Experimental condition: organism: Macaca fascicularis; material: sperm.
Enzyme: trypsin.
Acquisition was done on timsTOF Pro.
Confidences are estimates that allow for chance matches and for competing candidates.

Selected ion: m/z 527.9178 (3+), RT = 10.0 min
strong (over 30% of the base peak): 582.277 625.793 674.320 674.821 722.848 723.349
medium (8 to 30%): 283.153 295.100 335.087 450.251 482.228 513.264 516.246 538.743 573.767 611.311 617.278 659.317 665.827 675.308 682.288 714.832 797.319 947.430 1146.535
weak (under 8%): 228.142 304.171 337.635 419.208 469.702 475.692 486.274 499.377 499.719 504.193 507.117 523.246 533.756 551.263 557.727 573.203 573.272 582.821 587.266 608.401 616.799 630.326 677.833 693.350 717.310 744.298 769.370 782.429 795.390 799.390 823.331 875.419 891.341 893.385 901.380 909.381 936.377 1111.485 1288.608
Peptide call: HPPSPIRDEC[Carbamidomethyl]FAR
Posterior probability: 0.99
Calculated monoisotopic mass: 1580.7518 Da
Precursor mass error: -12.8 ppm
Bonds covered: 7 of 12
Assigned peaks: 228.142 = y2-H2O | 304.171 = a3 | 419.208 = b4 | 516.246 = b5 | 533.756 = y8++ | 573.272 = y9-H2O++ | 573.767 = y9-NH3++ | 582.277 = y9++ | 611.311 = PIRDE internal | 616.799 = y10-H2O++ | 617.278 = y10-NH3++ | 625.793 = y10++ | 674.320 = y11++ | 674.821 = y11++ 13C | 682.288 = y5 | 722.848 = y12++ | 723.349 = y12++ 13C | 797.319 = y6 | 936.377 = y7-NH3 | 1146.535 = y9-NH3